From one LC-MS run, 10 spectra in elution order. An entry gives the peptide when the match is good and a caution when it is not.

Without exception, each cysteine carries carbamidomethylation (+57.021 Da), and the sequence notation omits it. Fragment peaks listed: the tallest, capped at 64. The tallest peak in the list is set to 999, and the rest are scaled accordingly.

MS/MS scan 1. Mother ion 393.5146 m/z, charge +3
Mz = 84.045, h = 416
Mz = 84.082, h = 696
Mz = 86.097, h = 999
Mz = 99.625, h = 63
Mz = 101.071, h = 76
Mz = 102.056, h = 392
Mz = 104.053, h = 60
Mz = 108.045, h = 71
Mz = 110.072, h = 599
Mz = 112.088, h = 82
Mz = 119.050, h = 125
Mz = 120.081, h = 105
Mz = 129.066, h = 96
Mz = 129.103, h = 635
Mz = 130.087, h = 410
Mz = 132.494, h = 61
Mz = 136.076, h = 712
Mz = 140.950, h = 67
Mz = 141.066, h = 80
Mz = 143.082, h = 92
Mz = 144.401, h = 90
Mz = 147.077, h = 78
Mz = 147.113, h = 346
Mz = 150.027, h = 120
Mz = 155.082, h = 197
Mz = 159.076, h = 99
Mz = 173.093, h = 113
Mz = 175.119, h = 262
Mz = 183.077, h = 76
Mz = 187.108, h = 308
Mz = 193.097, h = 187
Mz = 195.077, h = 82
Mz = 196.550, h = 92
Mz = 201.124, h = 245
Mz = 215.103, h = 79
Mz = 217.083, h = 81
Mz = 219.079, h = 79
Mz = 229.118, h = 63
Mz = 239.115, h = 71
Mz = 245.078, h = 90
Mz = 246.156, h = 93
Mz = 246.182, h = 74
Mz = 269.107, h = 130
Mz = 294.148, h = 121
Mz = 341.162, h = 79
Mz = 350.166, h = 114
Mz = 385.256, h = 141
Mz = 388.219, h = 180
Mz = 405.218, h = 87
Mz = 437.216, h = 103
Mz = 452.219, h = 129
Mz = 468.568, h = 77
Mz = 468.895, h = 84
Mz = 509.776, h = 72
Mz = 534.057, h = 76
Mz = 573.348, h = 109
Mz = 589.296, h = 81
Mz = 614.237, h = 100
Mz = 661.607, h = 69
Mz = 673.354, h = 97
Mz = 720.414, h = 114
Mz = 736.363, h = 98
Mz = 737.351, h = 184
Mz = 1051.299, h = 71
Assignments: 84.082 -> imm K-NH3 | 86.097 -> imm L/I | 104.053 -> imm M | 110.072 -> imm H | 129.103 -> y1-H2O | 130.087 -> y1-NH3 | 147.077 -> a2 | 147.113 -> y1 | 294.148 -> y2 | 388.219 -> y4-CH4SO | 405.218 -> y9-CH4SO 2+ | 437.216 -> y9 2+ | 452.219 -> y4 | 614.237 -> b7 | 736.363 -> y8
Candidate peptides: {"SSMHGGGLGTM[+15.9949]K": "99%"}
Error: -0.0 ppm | Intensity explained: 42% | Residues whose order the peaks leave open: S1-M3, G9-T10

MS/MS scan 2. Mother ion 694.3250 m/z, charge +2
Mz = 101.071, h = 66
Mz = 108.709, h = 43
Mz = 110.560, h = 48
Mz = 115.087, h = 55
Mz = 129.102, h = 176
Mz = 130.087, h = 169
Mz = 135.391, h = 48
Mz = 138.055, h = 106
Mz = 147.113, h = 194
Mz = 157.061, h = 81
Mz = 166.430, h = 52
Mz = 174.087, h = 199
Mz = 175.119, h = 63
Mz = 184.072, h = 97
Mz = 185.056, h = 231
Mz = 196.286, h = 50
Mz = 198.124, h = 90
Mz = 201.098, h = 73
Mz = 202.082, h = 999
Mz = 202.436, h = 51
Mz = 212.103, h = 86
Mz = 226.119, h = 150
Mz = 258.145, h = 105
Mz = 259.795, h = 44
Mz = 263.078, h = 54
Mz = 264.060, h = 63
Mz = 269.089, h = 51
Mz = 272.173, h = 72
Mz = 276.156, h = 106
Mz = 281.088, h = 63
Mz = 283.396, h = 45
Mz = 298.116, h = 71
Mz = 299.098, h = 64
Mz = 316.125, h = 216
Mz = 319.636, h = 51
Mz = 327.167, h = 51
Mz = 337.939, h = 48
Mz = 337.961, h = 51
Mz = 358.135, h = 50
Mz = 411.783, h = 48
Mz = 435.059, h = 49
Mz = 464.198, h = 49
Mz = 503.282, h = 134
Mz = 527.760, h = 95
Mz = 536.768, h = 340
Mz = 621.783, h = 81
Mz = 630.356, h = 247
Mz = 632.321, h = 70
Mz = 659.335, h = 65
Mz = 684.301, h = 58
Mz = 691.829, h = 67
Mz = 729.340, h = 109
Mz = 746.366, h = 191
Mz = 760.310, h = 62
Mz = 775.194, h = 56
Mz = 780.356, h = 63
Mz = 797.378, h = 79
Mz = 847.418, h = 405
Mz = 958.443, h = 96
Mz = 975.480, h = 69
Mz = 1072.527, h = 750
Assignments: 101.071 -> imm Q | 129.102 -> y1-H2O | 130.087 -> y1-NH3 | 147.113 -> y1 | 174.087 -> a2 | 184.072 -> b2-H2O | 185.056 -> b2-NH3 | 198.124 -> int(PQ-CO) | 202.082 -> b2 | 212.103 -> int(NP) | 226.119 -> int(PQ) | 258.145 -> y2-H2O | 276.156 -> y2 | 298.116 -> b3-H2O | 299.098 -> b3-NH3 | 316.125 -> b3 | 327.167 -> int(PQT) | 358.135 -> int(NEN) | 503.282 -> y4 | 527.760 -> y9-H2O 2+ | 536.768 -> y9 2+ | 632.321 -> y5 | 729.340 -> y6-NH3 | 746.366 -> y6 | 847.418 -> y7 | 958.443 -> y8-NH3 | 975.480 -> y8 | 1072.527 -> y9
Candidate peptides: {"NSNPQTNENLEK": "99%"}
Error: -1.5 ppm | Intensity explained: 72% | Residues whose order the peaks leave open: N1-S2, N9-L10

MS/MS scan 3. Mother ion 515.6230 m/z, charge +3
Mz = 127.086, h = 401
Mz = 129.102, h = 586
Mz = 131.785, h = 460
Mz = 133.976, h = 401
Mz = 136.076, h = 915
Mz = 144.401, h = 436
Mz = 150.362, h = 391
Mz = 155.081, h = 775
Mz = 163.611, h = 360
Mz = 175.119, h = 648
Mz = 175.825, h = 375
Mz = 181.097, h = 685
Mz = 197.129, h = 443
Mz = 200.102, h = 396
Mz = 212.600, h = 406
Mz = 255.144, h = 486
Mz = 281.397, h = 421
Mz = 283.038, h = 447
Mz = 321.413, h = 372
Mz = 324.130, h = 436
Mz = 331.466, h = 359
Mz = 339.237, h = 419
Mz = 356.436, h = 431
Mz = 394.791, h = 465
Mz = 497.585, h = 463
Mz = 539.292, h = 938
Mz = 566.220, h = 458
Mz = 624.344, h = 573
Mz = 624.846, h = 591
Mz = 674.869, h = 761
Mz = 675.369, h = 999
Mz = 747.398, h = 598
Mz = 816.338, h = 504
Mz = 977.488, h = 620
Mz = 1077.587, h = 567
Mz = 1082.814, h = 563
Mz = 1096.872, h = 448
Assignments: 136.076 -> imm Y | 175.119 -> y1 | 197.129 -> b2 | 200.102 -> int(GAA) | 255.144 -> y2-NH3 | 539.292 -> y10 2+ | 624.344 -> y12 2+ | 624.846 -> y12 2+ iso1 | 674.869 -> y13 2+ | 675.369 -> y13 2+ iso1 | 1077.587 -> y10
Candidate peptides: {"VPTAVGAAVTYSRPR": "90%"}
Error: +0.1 ppm | Intensity explained: 37% | Residues whose order the peaks leave open: V1-P2, A4-V5, G6-P14

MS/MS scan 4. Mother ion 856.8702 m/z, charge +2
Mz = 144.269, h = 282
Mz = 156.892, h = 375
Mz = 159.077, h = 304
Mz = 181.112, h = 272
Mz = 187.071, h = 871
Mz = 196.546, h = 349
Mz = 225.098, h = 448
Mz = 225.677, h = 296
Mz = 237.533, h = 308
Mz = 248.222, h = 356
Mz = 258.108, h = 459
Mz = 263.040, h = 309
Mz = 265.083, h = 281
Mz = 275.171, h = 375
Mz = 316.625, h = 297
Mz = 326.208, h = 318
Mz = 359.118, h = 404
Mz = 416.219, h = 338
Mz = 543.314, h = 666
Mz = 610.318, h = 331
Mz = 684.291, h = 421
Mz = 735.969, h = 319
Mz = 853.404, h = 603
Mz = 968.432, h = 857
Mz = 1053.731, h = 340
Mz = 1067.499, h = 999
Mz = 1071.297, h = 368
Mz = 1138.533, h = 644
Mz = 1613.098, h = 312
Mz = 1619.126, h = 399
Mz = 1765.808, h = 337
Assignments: 159.077 -> a2 | 187.071 -> b2 | 258.108 -> b3 | 275.171 -> y3 | 359.118 -> int(DGGE) | 610.318 -> y6 | 853.404 -> y9 | 968.432 -> y10 | 1067.499 -> y11 | 1138.533 -> y12
Candidate peptides: {"GEADAMAVDGGEAYTAGK": "90%"}
Error: -5.9 ppm | Intensity explained: 44% | Residues whose order the peaks leave open: G1-E2, D4-M6, G10-E12, A13-T15, A16-K18

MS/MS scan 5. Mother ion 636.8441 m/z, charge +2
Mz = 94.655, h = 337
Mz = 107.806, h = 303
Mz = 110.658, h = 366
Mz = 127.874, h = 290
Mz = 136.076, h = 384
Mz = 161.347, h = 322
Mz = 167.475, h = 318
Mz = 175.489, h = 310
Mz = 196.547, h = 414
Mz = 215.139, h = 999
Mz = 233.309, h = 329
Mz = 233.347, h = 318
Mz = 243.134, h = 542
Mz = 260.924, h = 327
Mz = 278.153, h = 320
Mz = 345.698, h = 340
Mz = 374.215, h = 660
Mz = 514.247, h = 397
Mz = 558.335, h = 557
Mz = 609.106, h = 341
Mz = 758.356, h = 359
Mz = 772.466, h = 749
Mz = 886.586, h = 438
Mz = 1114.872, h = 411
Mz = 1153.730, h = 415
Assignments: 215.139 -> a2 | 243.134 -> b2 | 374.215 -> y3 | 558.335 -> y5 | 772.466 -> y7
Candidate peptides: {"LEEETLAIAQR": "90%"}
Error: +1.2 ppm | Intensity explained: 33% | Residues whose order the peaks leave open: L1-E2, T5-L6, A7-I8, A9-R11

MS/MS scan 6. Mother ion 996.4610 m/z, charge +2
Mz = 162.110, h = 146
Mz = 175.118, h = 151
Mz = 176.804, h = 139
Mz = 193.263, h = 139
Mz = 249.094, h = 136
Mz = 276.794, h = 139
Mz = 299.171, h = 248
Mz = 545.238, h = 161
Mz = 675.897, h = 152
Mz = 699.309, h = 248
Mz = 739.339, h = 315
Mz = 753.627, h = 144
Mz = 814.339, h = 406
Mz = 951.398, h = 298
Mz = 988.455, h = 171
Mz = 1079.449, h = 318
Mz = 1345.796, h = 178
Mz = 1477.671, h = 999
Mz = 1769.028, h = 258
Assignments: 175.118 -> y1 | 299.171 -> b3 | 699.309 -> y5 | 739.339 -> y12 2+ | 814.339 -> y6 | 951.398 -> y7 | 1079.449 -> y8 | 1477.671 -> y12
Candidate peptides: {"LGQSEPTSLQHDMETYR": "90%"}
Error: +1.0 ppm | Intensity explained: 63% | Residues whose order the peaks leave open: L1-Q3, S4-E5, P6-L9, M13-Y16

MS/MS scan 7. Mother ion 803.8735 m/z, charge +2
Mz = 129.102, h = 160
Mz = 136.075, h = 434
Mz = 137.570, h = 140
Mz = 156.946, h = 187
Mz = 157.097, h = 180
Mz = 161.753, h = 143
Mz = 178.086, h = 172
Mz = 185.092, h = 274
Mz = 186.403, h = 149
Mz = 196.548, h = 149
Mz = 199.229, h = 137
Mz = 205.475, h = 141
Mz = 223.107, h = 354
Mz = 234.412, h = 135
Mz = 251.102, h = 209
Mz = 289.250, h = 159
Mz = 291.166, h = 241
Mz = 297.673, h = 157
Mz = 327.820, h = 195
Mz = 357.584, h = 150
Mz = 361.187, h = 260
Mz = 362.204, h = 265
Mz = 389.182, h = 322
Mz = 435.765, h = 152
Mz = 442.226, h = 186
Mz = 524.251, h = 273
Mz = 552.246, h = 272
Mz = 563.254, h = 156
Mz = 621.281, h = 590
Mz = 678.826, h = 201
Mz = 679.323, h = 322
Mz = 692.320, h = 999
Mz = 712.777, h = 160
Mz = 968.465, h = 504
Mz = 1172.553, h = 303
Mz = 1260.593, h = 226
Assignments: 129.102 -> y1-H2O | 136.075 -> imm Y | 157.097 -> int(SP-CO) | 185.092 -> int(SP) | 223.107 -> a2 | 251.102 -> b2 | 291.166 -> y3 | 362.204 -> y4 | 389.182 -> int(PSGF) | 552.246 -> int(PSGFY) | 621.281 -> y7 | 678.826 -> y14 2+ | 679.323 -> y14 2+ iso1 | 692.320 -> y8 | 968.465 -> y10 | 1172.553 -> y12
Candidate peptides: {"YSPSGFYIASGDASGK": "90%"}
Error: +0.8 ppm | Intensity explained: 62% | Residues whose order the peaks leave open: Y1-S2, P3-S4, G5-F6, Y7-I8, S10-D12, S14-K16

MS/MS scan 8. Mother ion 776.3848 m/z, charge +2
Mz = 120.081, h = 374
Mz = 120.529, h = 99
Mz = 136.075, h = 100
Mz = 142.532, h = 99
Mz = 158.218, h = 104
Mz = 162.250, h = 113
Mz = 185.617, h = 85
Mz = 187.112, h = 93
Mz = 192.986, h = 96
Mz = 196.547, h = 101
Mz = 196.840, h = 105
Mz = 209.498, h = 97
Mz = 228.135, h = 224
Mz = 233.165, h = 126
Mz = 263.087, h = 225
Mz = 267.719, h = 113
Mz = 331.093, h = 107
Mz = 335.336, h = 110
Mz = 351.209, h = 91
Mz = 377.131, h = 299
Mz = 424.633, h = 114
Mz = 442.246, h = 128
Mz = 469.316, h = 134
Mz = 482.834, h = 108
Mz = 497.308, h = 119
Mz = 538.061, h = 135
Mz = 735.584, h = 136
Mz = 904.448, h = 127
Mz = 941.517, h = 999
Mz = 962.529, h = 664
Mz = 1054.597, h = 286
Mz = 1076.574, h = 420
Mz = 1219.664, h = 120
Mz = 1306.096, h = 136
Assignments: 120.081 -> imm F | 263.087 -> b2 | 377.131 -> b3 | 962.529 -> y8 | 1076.574 -> y9
Candidate peptides: {"MMNVNPTLVFETR": "90%"}
Error: -2.2 ppm | Intensity explained: 31% | Residues whose order the peaks leave open: P6-R13

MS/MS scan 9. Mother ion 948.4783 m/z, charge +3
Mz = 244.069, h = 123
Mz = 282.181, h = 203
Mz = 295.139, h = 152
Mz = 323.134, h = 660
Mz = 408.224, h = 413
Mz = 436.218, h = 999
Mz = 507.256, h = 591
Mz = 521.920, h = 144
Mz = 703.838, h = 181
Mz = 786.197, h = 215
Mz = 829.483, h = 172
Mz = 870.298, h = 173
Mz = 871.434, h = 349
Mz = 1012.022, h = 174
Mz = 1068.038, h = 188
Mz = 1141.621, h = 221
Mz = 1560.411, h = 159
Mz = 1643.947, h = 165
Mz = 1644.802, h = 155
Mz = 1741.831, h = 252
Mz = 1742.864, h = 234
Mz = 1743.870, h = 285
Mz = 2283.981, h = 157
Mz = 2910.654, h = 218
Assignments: 282.181 -> int(PLA) | 295.139 -> a3 | 323.134 -> b3 | 408.224 -> a4 | 436.218 -> b4 | 507.256 -> b5 | 829.483 -> y7 | 871.434 -> y16 2+ | 1012.022 -> y19 2+ | 1141.621 -> y10 | 1644.802 -> y15
Candidate peptides: {"[-17.0265]-QNPLAWQPALPETSGEPSQKPQESLK": "90%"}
Error: -0.2 ppm | Intensity explained: 62% | Residues whose order the peaks leave open: Q1-P3, W6-Q7, P8-L10, E12-E16, P17-Q19, K20-K26

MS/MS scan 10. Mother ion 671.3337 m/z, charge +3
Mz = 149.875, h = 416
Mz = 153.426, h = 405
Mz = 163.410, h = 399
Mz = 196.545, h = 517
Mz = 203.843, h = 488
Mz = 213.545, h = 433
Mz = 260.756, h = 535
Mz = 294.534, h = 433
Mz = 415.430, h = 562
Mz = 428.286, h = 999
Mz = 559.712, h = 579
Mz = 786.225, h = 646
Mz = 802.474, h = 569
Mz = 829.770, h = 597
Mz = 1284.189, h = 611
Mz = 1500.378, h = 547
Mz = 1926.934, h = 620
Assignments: 428.286 -> y4 | 802.474 -> y7
Candidate peptides: {"DGFTEMLGDLMFNIPAIK": "60%"}

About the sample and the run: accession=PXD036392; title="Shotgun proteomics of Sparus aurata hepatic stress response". Species of origin: Sparus aurata. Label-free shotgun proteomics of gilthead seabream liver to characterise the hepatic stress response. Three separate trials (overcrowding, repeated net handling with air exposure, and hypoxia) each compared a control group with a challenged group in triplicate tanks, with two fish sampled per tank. Digestion of the proteins employed trypsin. Run on Q Exactive.